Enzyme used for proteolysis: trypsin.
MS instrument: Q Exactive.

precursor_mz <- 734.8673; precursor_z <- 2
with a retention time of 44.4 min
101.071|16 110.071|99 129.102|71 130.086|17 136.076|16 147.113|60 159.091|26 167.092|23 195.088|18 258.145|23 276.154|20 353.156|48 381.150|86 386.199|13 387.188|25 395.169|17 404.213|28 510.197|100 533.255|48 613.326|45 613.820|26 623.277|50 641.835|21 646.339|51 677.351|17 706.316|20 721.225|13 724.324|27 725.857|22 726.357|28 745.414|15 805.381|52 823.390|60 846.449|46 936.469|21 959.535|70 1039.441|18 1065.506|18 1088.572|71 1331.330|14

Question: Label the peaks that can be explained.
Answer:
y1+: 147.113
y2+: 276.154
y3+: 404.213
y4+: 533.255
y5+: 646.339
y6+: 745.414
y7+: 846.449
y8+: 959.535
y9+: 1088.572
y10++: 613.326
y11++: 641.835
y12++: 677.351
b4+: 381.150
b5+: 510.197
b6+: 623.277
b7+: 724.324
b8+: 823.390
b9+: 936.469
b10+: 1065.506
y1-H2O+: 129.102
y1-NH3+: 130.086
y2-H2O+: 258.145
y3-H2O+: 386.199
y3-NH3+: 387.188
b7-H2O+: 706.316
b8-H2O+: 805.381
a4+: 353.156
precursor-H2O++: 725.857
precursor-NH3++: 726.357
int GH-CO: 167.092
int GH: 195.088
int AGHE: 395.169
imm(Q): 101.071
imm(H): 110.071

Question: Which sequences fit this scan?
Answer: {"DAGHELTVIEQEK": 0.99}

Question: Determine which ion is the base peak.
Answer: Assignment for m/z 510.197: b5+, i.e. the first 5 residues (DAGHE), charge 1+.

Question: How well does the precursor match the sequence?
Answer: Error -0.3 ppm vs. calculated m/z 734.8675.

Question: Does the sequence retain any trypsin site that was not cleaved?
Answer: Missed cleavages: none.

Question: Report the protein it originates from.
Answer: Type 1 glutamine amidotransferase (PV946_19585, A0A1Y0X5E6), residues 27 to 39; number of other genes with the same peptide: 1.